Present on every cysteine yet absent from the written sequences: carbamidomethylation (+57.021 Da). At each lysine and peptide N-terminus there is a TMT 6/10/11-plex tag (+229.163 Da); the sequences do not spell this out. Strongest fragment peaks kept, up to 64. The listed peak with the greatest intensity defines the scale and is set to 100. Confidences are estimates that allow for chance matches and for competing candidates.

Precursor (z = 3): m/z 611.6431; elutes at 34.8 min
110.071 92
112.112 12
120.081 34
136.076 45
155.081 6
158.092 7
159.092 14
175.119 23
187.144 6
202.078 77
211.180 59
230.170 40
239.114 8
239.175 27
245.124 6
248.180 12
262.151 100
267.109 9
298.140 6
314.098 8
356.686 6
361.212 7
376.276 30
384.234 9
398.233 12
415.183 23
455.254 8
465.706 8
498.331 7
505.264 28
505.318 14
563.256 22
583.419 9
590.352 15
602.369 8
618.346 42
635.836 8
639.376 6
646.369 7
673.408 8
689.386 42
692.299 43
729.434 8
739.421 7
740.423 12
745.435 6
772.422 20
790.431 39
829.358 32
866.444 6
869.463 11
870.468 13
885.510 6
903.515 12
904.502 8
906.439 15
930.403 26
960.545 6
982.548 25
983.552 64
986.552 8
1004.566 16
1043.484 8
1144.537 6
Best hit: MSGIATLTHEWDSR [99%]
Chemical formula: C76[13C]4H126N21[15N]O25S
Monoisotopic mass: 1831.9090 Da
Error: -0.8 ppm
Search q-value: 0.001
Precursor neutral mass: 1831.907 Da
Labelled peaks: {"y2": 262.15, "Imm-H": 110.07, "y5": 692.30, "b5": 689.39, "b4": 618.35, "cleaved tag": 230.17, "b6": 790.43, "y6": 829.36, "b3": 505.26, "y7": 930.40, "y6^2": 415.18, "y1": 175.12, "y4": 563.26, "b6-18": 772.42, "b8": 1004.57, "a4": 590.35, "Imm-W": 159.09, "b7": 903.52, "internal HE": 267.11, "internal TH": 239.11, "y7^2": 465.71, "b10^2": 635.84, "y8": 1043.48, "b8-18": 986.55, "b1": 361.21, "y1-17": 158.09, "b7-18": 885.51, "y9": 1144.54, "y2-17": 245.12}

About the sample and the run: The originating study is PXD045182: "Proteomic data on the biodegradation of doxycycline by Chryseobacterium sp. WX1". The sample under study is from Chryseobacterium sp. P567. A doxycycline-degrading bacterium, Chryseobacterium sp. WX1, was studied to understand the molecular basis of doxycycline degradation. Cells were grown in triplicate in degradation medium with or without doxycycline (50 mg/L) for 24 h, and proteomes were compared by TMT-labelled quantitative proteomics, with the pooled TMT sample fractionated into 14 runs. Experimental condition: strain: WX1; material: cells; time: 24 h; medium: doxycycline degradation medium. The proteins were cleaved with trypsin. How were the spectra acquired? On Orbitrap Exploris 480, using HCD.